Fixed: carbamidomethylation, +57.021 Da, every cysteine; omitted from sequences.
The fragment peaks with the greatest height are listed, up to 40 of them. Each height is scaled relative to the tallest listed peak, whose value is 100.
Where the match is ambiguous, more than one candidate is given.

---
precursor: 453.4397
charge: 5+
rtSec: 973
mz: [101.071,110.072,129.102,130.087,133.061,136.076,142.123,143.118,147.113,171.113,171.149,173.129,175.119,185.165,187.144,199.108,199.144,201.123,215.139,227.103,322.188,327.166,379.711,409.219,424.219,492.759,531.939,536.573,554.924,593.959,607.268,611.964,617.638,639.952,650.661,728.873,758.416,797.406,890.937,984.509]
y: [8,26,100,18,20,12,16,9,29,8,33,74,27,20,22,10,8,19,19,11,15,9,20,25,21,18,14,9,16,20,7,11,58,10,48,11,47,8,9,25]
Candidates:
1. ITVVAGEHNTEKPEPTEQKR - probable, 90%
Chemical formula: C96H159N29O34; Theoretical neutral mass: 2262.1604 Da; Error: +0.7 ppm; Intensity explained: 61%
Peak assignments:
101.071	imm. Q
110.072	imm. H
143.118	internal VA-CO
171.113	internal VA
171.149	internal VV-CO
173.129	internal TV-CO
175.119	y1
187.144	a2
199.108	internal PT
199.144	internal VV
201.123	internal TV
215.139	b2
227.103	internal PE
379.711	y6^2
492.759	y8^2
531.939	y13^3
593.959	y15^3
617.638	y16^3
650.661	y17^3
728.873	y12^2
758.416	y6
797.406	y13^2
984.509	y8

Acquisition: Peptides were produced with trypsin as the protease. For these measurements the instrument was Q Exactive HF-X.